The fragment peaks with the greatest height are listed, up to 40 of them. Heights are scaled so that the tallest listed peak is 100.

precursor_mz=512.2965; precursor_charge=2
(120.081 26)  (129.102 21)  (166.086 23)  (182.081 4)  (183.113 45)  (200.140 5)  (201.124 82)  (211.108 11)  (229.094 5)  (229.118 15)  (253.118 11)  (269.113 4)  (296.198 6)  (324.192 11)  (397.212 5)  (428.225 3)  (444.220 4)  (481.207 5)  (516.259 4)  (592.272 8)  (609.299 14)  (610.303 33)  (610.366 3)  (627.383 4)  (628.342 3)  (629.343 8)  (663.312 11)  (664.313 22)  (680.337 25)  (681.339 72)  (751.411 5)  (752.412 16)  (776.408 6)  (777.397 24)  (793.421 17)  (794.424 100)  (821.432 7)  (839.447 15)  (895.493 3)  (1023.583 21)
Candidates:
#1 KNASLLKSY (80%)
#2 KALQVSKYS (15%)
Observed mass: 1022.578 Da
Assigned peaks (best match): y1 182.081 | y2 269.113 | y3 397.212 | b6 627.383 | y8 895.493 | prec 1023.583
Probable second peptide in the scan: EVIAKNNSF (2+, m/z 511.27): y1 166.086 | b2 229.118 | y2 253.118 | y4 481.207 | y5 609.299 | y6 680.337 | y7 793.421

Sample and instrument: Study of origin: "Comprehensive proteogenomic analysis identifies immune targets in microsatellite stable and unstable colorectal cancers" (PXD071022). Sample origin: Homo sapiens. Sample details: material: primary tumor tissue (large intestine); clinical group: colorectal adenocarcinoma; extract: HLA class I peptides (W6/32 immunoprecipitation). The peptides went into the measurement without being digested by a protease. The measurements were made on Orbitrap Ascend.